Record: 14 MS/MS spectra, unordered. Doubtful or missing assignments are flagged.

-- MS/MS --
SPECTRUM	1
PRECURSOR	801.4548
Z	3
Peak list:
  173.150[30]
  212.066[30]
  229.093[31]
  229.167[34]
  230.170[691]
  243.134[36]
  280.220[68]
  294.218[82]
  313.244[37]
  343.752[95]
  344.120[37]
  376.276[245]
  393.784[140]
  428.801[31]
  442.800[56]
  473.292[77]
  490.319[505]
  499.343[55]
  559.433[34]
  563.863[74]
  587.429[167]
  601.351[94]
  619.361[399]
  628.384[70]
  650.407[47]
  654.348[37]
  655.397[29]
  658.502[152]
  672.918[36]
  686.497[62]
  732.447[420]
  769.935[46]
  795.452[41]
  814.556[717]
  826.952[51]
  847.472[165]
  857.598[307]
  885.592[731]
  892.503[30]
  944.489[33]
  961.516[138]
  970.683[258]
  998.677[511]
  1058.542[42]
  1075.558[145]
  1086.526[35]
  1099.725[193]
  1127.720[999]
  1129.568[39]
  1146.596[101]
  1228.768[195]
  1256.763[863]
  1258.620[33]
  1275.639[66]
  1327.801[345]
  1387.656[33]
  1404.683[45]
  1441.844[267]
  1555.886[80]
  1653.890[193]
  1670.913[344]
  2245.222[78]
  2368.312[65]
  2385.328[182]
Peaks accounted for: 376.276 -> y(1) +K[TMT6plex] | 490.319 -> y(2) +N | 619.361 -> y(3) +E | 732.447 -> y(4) +L | 847.472 -> y(5) +D | 961.516 -> y(6) +N | 1075.558 -> y(7) +N | 1146.596 -> y(8) +A | 1275.639 -> y(9) +E | 1404.683 -> y(10) +E | 587.429 -> b(1) +[TMT6plex]-K[TMT6plex] | 294.218 -> b(1)^2+ | 686.497 -> b(2) +V | 343.752 -> b(2)^2+ | 814.556 -> b(3) +Q | 885.592 -> b(4) +A | 998.677 -> b(5) +L | 1127.720 -> b(6) +E | 1256.763 -> b(7) +E | 1327.801 -> b(8) +A | 1441.844 -> b(9) +N | 1555.886 -> b(10) +N | 1670.913 -> b(11) +D | 892.503 -> b(12)^2+ +L | 473.292 -> y(2)-NH3 | 601.351 -> y(3)-H2O | 944.489 -> y(6)-NH3 | 1058.542 -> y(7)-NH3 | 1129.568 -> y(8)-NH3 | 1258.620 -> y(9)-NH3 | 1387.656 -> y(10)-NH3 | 655.397 -> b(8)-H2O^2+ | 769.935 -> b(10)-NH3^2+ | 1653.890 -> b(11)-NH3 | 826.952 -> b(11)-H2O^2+ | 559.433 -> a(1) | 658.502 -> a(2) | 857.598 -> a(4) | 970.683 -> a(5) | 1099.725 -> a(6) | 1228.768 -> a(7) | 795.452 -> precursor-H2O^3+ | 229.093 -> int(NN) | 243.134 -> int(LE) | 344.120 -> int(NND) | 230.170 -> cleaved tag
Possible sequences:
- [TMT6plex]-K[TMT6plex]VQALEEANNDLENK[TMT6plex] (99%)

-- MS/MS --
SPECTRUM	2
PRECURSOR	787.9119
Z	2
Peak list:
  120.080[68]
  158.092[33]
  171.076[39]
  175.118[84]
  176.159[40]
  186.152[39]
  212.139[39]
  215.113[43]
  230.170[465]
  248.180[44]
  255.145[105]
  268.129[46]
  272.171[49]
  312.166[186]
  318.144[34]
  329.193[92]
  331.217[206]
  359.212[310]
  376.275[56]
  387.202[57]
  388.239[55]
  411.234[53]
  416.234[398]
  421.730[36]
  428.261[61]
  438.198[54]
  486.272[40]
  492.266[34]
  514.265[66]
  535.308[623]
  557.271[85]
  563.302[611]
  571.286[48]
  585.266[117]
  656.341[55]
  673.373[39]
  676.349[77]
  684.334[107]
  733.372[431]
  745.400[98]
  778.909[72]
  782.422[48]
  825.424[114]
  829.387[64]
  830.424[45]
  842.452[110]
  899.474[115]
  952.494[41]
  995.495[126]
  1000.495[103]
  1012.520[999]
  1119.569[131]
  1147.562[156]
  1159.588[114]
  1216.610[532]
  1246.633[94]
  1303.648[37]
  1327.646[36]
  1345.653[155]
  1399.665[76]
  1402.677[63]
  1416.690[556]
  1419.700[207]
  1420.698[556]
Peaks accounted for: 175.118 -> y(1) +R | 272.171 -> y(2) +P | 329.193 -> y(3) +G | 428.261 -> y(4) +V | 745.400 -> y(7) +P[Oxidation]GF | 842.452 -> y(8) +P | 421.730 -> y(8)^2+ | 899.474 -> y(9) +G | 1012.520 -> y(10) +P[Oxidation] | 1159.588 -> y(11) +F | 1216.610 -> y(12) +G | 359.212 -> b(1) +[TMT6plex]-E | 416.234 -> b(2) +G | 563.302 -> b(3) +F | 676.349 -> b(4) +P[Oxidation] | 733.372 -> b(5) +G | 830.424 -> b(6) +P | 1000.495 -> b(8) +P[Oxidation]G | 1147.562 -> b(9) +F | 1246.633 -> b(10) +V | 1303.648 -> b(11) +G | 158.092 -> y(1)-NH3 | 255.145 -> y(2)-NH3 | 312.166 -> y(3)-NH3 | 411.234 -> y(4)-NH3 | 825.424 -> y(8)-NH3 | 995.495 -> y(10)-NH3 | 331.217 -> a(1) | 388.239 -> a(2) | 535.308 -> a(3) | 1119.569 -> a(9) | 778.909 -> precursor-H2O^2+ | 171.076 -> int(P[Oxidation]G) | 268.129 -> int(P[Oxidation]GP) | 318.144 -> int(GFP[Oxidation]) | 438.198 -> int(P[Oxidation]GPP[Oxidation]G) | 514.265 -> int(PP[Oxidation]GFV) | 571.286 -> int(PP[Oxidation]GFVG) | 585.266 -> int(P[Oxidation]GPP[Oxidation]GF) | 120.080 -> immonium F | 230.170 -> cleaved tag
Possible sequences:
- [TMT6plex]-EGFP[Oxidation]GPP[Oxidation]GFVGPR (75%)

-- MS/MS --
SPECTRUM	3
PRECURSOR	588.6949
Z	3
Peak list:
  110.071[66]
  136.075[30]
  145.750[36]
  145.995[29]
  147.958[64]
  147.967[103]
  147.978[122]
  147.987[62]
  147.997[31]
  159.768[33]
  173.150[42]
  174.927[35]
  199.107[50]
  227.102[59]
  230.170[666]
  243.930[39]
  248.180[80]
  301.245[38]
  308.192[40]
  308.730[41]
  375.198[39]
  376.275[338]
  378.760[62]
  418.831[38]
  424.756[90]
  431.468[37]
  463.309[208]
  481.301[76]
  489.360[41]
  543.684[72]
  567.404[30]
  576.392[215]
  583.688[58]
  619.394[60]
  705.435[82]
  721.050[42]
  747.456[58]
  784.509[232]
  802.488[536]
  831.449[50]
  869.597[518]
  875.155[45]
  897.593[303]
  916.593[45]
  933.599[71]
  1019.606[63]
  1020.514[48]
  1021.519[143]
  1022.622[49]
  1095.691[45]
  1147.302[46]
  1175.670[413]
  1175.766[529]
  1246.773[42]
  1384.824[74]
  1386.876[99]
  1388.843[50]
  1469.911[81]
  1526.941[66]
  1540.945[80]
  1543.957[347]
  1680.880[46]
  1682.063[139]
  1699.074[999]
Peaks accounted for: 376.275 -> y(1) +K[TMT6plex] | 463.309 -> y(2) +S | 576.392 -> y(3) +I | 705.435 -> y(4) +E | 802.488 -> y(5) +P | 1386.876 -> y(8) +K[TMT6plex]NL | 424.756 -> b(3)^2+ +[TMT6plex]-M[Oxidation]K[TMT6plex]N | 481.301 -> b(4)^2+ +L | 784.509 -> b(3)-CH4SO | 897.593 -> b(4)-CH4SO | 230.170 -> cleaved tag
Possible sequences:
- [TMT6plex]-M[Oxidation]K[TMT6plex]NLPEISK[TMT6plex] at M+1 (99%)

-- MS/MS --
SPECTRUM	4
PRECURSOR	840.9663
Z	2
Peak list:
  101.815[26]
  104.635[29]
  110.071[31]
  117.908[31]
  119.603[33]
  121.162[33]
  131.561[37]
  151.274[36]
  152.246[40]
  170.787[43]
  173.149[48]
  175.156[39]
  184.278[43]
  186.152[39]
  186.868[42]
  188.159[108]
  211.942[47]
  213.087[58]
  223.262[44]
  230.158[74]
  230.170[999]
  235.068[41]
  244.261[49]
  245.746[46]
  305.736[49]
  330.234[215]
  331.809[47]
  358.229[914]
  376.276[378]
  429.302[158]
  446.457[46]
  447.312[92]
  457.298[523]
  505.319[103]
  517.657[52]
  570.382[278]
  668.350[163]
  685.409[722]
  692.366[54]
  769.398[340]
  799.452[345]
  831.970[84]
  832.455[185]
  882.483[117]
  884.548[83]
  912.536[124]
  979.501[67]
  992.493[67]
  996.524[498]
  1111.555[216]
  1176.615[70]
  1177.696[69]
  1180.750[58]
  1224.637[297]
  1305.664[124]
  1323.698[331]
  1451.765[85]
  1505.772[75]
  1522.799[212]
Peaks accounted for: 376.276 -> y(1) +K[TMT6plex] | 505.319 -> y(2) +E | 668.350 -> y(3) +M[Dioxidation] | 769.398 -> y(4) +T | 882.483 -> y(5) +L | 996.524 -> y(6) +N | 1111.555 -> y(7) +D | 1224.637 -> y(8) +L | 1323.698 -> y(9) +V | 358.229 -> b(1) +[TMT6plex]-Q | 457.298 -> b(2) +V | 570.382 -> b(3) +L | 685.409 -> b(4) +D | 799.452 -> b(5) +N | 912.536 -> b(6) +L | 1176.615 -> b(8) +TM[Dioxidation] | 1305.664 -> b(9) +E | 979.501 -> y(6)-NH3 | 330.234 -> a(1) | 429.302 -> a(2) | 832.455 -> precursor-NH3^2+ | 230.170 -> cleaved tag
Possible sequences:
- [TMT6plex]-QVLDNLTM[Dioxidation]EK[TMT6plex] (90%)

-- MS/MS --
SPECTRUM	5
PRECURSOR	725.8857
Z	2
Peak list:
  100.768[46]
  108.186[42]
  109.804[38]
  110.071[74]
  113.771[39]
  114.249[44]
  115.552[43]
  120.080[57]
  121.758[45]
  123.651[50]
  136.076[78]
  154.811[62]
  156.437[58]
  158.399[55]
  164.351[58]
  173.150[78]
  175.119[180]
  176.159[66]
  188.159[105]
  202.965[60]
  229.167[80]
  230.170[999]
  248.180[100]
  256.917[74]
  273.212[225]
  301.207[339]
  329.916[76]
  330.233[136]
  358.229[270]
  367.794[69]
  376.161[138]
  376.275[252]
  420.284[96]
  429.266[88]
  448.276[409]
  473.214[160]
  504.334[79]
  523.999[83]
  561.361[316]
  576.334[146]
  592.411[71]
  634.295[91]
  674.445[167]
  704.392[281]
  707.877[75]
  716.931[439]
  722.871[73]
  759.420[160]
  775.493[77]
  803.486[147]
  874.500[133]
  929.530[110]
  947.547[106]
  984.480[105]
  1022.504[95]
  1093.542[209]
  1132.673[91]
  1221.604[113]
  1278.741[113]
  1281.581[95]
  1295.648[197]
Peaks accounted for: 175.119 -> y(1) +R | 634.295 -> y(5) | 1022.504 -> y(8) +FQI | 1093.542 -> y(9) +A | 358.229 -> b(1) +[TMT6plex]-Q | 429.266 -> b(2) +A | 576.334 -> b(3) +F | 704.392 -> b(4) +Q | 874.500 -> b(6) +IG | 376.161 -> y(2)-NH3 | 473.214 -> y(3)-NH3 | 330.233 -> a(1) | 120.080 -> immonium F | 230.170 -> cleaved tag
Possible sequences:
- [TMT6plex]-QAFQIGSPW[Dioxidation]R (90%)

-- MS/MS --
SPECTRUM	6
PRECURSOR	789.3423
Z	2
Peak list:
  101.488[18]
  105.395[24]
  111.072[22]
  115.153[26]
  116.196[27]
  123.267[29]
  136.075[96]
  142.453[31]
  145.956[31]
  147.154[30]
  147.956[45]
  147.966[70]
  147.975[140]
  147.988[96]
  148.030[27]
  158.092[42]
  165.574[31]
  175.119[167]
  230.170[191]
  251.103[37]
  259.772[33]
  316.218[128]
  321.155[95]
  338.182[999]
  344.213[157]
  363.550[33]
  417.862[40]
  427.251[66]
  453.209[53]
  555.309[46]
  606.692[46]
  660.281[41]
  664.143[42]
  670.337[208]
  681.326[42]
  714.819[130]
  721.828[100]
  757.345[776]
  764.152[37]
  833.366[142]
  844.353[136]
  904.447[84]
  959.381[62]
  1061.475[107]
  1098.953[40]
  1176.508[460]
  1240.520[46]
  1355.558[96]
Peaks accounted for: 175.119 -> y(1) +R | 338.182 -> y(2) +Y | 453.209 -> y(3) +D | 681.326 -> y(5) +VE | 844.353 -> y(6) +M[Dioxidation] | 959.381 -> y(7) +D | 344.213 -> b(1) +[TMT6plex]-N | 1240.520 -> b(8) | 158.092 -> y(1)-NH3 | 321.155 -> y(2)-NH3 | 427.251 -> b(2)-CH4SO | 555.309 -> b(3)-CH4SO | 670.337 -> b(4)-CH4SO | 833.366 -> b(5)-CH4SO | 1061.475 -> b(7)-CH4SO | 1176.508 -> b(8)-CH4SO | 316.218 -> a(1) | 757.345 -> precursor-CH4SO^2+ | 136.075 -> immonium Y | 230.170 -> cleaved tag
Possible sequences:
- [TMT6plex]-NM[Oxidation]QDM[Dioxidation]VEDYR (90%)

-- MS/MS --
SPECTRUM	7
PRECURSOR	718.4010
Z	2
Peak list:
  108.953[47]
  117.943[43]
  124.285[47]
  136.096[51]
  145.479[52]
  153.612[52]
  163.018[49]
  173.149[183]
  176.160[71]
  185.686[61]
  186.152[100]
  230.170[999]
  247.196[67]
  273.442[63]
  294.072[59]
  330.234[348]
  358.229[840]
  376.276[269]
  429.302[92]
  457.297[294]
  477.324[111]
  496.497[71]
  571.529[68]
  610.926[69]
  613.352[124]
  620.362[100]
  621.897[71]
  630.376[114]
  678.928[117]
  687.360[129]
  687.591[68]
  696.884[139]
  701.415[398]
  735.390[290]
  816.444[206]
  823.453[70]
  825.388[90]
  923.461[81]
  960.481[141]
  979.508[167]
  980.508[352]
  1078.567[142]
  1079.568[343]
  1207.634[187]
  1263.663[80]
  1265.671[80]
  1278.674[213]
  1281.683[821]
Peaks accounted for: 376.276 -> y(1) +K[TMT6plex] | 477.324 -> y(2) +T | 630.376 -> y(3) +H[Oxidation] | 701.415 -> y(4) +A | 816.444 -> y(5) +D | 979.508 -> y(6) +Y | 1078.567 -> y(7) +V | 358.229 -> b(1) +[TMT6plex]-Q | 457.297 -> b(2) +V | 620.362 -> b(3) +Y | 735.390 -> b(4) +D | 613.352 -> y(3)-NH3 | 330.234 -> a(1) | 429.302 -> a(2) | 230.170 -> cleaved tag
Possible sequences:
- [TMT6plex]-QVYDAH[Oxidation]TK[TMT6plex] (90%)

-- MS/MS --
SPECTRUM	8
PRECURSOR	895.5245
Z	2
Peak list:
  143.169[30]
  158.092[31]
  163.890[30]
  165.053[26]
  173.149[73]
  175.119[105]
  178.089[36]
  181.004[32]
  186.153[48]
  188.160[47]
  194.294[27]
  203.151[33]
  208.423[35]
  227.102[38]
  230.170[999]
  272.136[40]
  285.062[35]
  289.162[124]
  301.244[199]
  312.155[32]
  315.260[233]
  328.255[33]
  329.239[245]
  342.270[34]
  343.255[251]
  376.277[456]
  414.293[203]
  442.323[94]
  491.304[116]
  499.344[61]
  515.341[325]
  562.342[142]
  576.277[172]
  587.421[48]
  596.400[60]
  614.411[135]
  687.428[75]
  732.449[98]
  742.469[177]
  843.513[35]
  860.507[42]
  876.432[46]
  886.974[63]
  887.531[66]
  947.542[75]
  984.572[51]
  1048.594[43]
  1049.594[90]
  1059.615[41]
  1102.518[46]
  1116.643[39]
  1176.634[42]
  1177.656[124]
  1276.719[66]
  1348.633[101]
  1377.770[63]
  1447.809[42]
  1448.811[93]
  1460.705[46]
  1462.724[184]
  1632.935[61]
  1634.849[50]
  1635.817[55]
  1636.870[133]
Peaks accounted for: 376.277 -> y(1) +K[TMT6plex] | 491.304 -> y(2) +D | 562.342 -> y(3) +A | 732.449 -> y(5) +GL | 860.507 -> y(6) +Q | 947.542 -> y(7) +S | 1048.594 -> y(8) +T | 1447.809 -> y(12) | 343.255 -> b(1) +[TMT6plex]-I | 414.293 -> b(2) +A | 515.341 -> b(3) +T | 614.411 -> b(4) +V | 742.469 -> b(5) +Q | 843.513 -> b(6) +T | 596.400 -> b(4)-H2O | 315.260 -> a(1) | 230.170 -> cleaved tag
Possible sequences:
- [TMT6plex]-IATVQTSQGLADK[TMT6plex] (99%)

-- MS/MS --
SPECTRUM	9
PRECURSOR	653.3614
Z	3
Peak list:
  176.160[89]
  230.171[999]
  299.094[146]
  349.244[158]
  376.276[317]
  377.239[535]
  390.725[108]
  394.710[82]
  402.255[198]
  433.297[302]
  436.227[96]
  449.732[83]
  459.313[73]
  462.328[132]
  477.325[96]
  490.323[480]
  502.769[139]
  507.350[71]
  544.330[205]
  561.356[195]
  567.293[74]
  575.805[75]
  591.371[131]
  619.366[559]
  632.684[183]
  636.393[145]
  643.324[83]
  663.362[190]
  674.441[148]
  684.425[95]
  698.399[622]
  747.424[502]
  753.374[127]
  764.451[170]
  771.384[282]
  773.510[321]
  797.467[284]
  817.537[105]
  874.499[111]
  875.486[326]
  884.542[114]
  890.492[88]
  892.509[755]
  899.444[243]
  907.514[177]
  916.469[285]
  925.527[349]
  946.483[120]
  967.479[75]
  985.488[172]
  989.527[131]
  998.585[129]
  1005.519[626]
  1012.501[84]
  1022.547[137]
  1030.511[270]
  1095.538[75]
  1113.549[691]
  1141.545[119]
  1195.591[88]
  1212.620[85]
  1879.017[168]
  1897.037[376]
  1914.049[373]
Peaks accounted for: 376.276 -> y(1) +K[TMT6plex] | 477.325 -> y(2) +T | 817.537 -> y(5) +VLQ | 377.239 -> b(1) +[TMT6plex]-F | 490.323 -> b(2) +L | 643.324 -> b(3) +E[Cation:Al] | 771.384 -> b(4) +Q | 899.444 -> b(5) +Q | 1141.545 -> b(7) +NQ | 459.313 -> y(2)-H2O | 753.374 -> b(4)-H2O | 349.244 -> a(1) | 462.328 -> a(2) | 1113.549 -> a(7) | 230.171 -> cleaved tag
Possible sequences:
- [TMT6plex]-FLEQQNQVLQTK[TMT6plex] + an aluminium ion in place of three protons (+23.958 Da) (site open) (90%)

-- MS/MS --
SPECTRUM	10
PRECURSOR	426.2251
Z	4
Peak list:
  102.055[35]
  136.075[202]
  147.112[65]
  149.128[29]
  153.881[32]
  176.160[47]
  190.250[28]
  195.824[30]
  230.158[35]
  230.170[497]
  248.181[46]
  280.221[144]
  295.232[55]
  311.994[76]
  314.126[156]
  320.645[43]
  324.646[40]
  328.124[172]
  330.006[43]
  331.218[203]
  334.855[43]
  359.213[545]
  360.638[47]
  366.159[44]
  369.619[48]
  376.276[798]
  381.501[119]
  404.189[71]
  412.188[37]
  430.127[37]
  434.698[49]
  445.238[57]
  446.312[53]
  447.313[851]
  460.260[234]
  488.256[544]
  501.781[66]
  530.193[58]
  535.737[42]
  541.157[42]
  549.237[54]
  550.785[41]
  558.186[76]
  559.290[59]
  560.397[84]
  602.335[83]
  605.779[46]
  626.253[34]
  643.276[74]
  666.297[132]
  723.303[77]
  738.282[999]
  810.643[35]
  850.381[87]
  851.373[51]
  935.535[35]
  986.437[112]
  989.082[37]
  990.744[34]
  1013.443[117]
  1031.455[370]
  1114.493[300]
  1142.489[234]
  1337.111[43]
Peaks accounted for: 376.276 -> y(1) +K[TMT6plex] | 447.313 -> y(2) +A | 560.397 -> y(3) +I | 559.290 -> y(7)^2+ | 359.213 -> b(1) +[TMT6plex]-E | 488.256 -> b(2) +E | 738.282 -> b(4) +PD[Cation:Ca] | 851.373 -> b(5) +I | 1142.489 -> b(7) +YQ | 550.785 -> y(7)-NH3^2+ | 331.218 -> a(1) | 460.260 -> a(2) | 1114.493 -> a(7) | 430.127 -> int(D[Cation:Ca]IY) | 558.186 -> int(D[Cation:Ca]IYQ) | 102.055 -> immonium E | 136.075 -> immonium Y | 230.170 -> cleaved tag
Possible sequences:
- [TMT6plex]-EEPDIYQIAK[TMT6plex] with a calcium ion in place of two protons (+37.947 Da); the site is not settled (90%)

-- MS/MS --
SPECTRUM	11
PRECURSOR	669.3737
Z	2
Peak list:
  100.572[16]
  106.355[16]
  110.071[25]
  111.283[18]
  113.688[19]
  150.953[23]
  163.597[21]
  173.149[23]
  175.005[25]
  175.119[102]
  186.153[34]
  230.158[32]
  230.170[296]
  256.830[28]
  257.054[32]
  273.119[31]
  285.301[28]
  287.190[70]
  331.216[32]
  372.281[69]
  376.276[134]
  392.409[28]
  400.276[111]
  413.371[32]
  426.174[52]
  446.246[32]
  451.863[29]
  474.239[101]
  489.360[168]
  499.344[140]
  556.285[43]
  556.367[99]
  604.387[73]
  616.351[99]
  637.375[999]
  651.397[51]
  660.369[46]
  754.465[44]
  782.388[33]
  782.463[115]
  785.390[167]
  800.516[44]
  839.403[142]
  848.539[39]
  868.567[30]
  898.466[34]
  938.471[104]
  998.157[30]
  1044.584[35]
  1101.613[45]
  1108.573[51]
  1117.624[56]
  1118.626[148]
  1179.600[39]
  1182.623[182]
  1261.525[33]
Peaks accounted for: 175.119 -> y(1) +R | 556.285 -> y(4) +LH[Oxidation]D | 782.388 -> y(6) +PE | 839.403 -> y(7) +G | 938.471 -> y(8) +V | 287.190 -> b(1) +[TMT6plex]-G | 400.276 -> b(2) +L | 499.344 -> b(3) +V | 556.367 -> b(4) +G | 782.463 -> b(6) +PE | 273.119 -> y(2)-NH3 | 426.174 -> y(3)-NH3 | 372.281 -> a(2) | 754.465 -> a(6) | 660.369 -> precursor-H2O^2+ | 110.071 -> immonium H | 230.170 -> cleaved tag
Possible sequences:
- [TMT6plex]-GLVGPELH[Oxidation]DR (75%)

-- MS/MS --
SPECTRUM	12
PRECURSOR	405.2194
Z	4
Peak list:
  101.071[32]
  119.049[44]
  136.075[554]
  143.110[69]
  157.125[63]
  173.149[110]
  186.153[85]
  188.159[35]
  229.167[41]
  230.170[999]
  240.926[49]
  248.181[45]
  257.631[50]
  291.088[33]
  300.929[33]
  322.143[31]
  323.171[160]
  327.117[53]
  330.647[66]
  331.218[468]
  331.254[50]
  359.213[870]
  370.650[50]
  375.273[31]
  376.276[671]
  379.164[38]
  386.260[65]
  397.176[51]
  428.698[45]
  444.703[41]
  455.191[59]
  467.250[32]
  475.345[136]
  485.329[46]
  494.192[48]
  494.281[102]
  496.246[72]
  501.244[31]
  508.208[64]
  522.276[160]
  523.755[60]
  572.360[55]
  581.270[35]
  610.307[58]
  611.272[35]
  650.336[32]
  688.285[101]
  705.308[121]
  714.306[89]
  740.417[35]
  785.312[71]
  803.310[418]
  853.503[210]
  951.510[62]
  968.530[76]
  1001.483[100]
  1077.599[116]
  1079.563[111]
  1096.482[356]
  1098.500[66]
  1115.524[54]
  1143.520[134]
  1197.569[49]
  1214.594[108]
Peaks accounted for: 376.276 -> y(1) +K[TMT6plex] | 475.345 -> y(2) +V | 968.530 -> y(6) | 359.213 -> b(1) +[TMT6plex]-E | 522.276 -> b(2) +Y | 650.336 -> b(3) +Q | 803.310 -> b(4) +D[Cation:Ca] | 1143.520 -> b(7) +LLN | 572.360 -> y(3)-NH3 | 951.510 -> y(6)-NH3 | 1079.563 -> y(7)-NH3 | 331.218 -> a(1) | 494.281 -> a(2) | 1115.524 -> a(7) | 494.192 -> int(D[Cation:Ca]LLN) | 508.208 -> int(QD[Cation:Ca]LL) | 101.071 -> immonium Q | 136.075 -> immonium Y | 230.170 -> cleaved tag
Possible sequences:
- [TMT6plex]-EYQDLLNVK[TMT6plex] + a calcium ion in place of two protons (+37.947 Da) (site open) (90%)

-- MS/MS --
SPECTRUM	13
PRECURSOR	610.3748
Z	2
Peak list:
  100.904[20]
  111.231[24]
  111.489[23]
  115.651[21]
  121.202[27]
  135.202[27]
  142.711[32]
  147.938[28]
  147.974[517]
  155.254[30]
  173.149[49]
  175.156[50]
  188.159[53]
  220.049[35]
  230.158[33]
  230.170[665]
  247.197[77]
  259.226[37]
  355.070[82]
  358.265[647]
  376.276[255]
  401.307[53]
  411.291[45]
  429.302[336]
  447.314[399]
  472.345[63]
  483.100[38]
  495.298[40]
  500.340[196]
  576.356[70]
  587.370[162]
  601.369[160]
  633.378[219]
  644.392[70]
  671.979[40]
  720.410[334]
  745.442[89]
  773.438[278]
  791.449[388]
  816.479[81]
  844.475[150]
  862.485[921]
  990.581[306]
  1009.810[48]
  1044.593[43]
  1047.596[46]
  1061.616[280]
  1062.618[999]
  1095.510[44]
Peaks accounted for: 376.276 -> y(1) +K[TMT6plex] | 447.314 -> y(2) +A | 576.356 -> y(3) +E | 633.378 -> y(4) +G | 720.410 -> y(5) +S | 791.449 -> y(6) +A | 862.485 -> y(7) +A | 429.302 -> b(2) +K[TMT6plex]A | 500.340 -> b(3) +A | 587.370 -> b(4) +S | 644.392 -> b(5) +G | 773.438 -> b(6) +E | 844.475 -> b(7) +A | 358.265 -> y(1)-H2O | 411.291 -> b(2)-H2O | 401.307 -> a(2) | 472.345 -> a(3) | 745.442 -> a(6) | 816.479 -> a(7) | 601.369 -> precursor-H2O^2+ | 230.170 -> cleaved tag
Possible sequences:
- K[TMT6plex]AASGEAK[TMT6plex] (75%)
- [TMT6plex]-KAASGEAK[TMT6plex] (20%)

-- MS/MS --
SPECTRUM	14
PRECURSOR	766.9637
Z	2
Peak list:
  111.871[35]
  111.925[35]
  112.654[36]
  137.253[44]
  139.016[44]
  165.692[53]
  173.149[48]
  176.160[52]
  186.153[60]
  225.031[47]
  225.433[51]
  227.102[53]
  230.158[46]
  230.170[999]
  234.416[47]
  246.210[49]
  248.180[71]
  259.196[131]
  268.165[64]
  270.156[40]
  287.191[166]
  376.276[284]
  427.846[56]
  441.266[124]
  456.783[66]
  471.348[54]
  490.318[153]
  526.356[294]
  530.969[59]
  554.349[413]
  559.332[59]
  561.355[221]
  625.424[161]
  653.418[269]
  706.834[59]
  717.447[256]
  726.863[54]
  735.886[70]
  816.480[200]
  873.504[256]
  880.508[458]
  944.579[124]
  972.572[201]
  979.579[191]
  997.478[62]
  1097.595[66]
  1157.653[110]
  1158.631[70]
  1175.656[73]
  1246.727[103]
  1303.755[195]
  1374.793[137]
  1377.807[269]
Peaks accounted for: 376.276 -> y(1) +K[TMT6plex] | 490.318 -> y(2) +N | 561.355 -> y(3) +A | 717.447 -> y(5) +GV | 880.508 -> y(6) +Y | 979.579 -> y(7) +V | 1246.727 -> y(10) +PGL | 287.191 -> b(1) +[TMT6plex]-G | 441.266 -> b(3) +PG | 554.349 -> b(4) +L | 653.418 -> b(5) +V | 816.480 -> b(6) +Y | 873.504 -> b(7) +G | 972.572 -> b(8) +V | 1157.653 -> b(10) +AN | 259.196 -> a(1) | 526.356 -> a(4) | 625.424 -> a(5) | 944.579 -> a(8) | 268.165 -> int(PGL) | 230.170 -> cleaved tag
Possible sequences:
- [TMT6plex]-GPGLVYGVANK[TMT6plex] (99%)

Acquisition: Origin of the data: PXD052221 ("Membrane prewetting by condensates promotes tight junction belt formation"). The sample was sourced from Canis lupus familiaris. Cleavage enzyme: trypsin. For these measurements the instrument was Orbitrap Fusion Lumos.